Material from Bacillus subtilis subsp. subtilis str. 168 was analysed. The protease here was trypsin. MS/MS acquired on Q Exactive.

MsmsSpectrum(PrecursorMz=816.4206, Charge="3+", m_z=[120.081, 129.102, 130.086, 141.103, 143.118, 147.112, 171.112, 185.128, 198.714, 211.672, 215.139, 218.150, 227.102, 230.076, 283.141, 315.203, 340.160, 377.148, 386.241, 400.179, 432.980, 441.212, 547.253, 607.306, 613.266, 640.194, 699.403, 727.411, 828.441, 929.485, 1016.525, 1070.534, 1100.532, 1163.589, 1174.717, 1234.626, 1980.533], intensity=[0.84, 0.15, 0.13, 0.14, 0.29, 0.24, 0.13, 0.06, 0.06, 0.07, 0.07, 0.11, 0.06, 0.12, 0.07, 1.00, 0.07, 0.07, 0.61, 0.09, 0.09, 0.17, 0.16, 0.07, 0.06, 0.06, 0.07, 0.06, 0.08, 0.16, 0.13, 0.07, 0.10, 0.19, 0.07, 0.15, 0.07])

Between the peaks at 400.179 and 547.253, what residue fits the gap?
Observed difference: 147.074. Matching residue: phenylalanine (F). Residue mass: 147.068.

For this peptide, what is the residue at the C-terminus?
Lysine (K)

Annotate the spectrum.
y1 at 147.112, y2 at 218.150, y3 at 315.203, y4 at 386.241, y7 at 699.403, y8 at 828.441, y9 at 929.485, y10 at 1016.525, y11 at 1163.589, y12 at 1234.626, b2 at 171.112, b4 at 400.179, b5 at 547.253, b11 at 1100.532, y1-H2O at 129.102, y1-NH3 at 130.086, a2 at 143.118, int(AI) at 185.128, int(LT) at 215.139, int(ND) at 230.076, int(PNA) at 283.141, int(GPNA) at 340.160, imm(F) at 120.081

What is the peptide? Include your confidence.
GLNDFLTGPNAIAFSTEDVVAPAK
Posterior probability: 99%

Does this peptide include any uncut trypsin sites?
No.

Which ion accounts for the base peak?
m/z 315.203 corresponds to y3, i.e. the last 3 residues (PAK), charge 1+.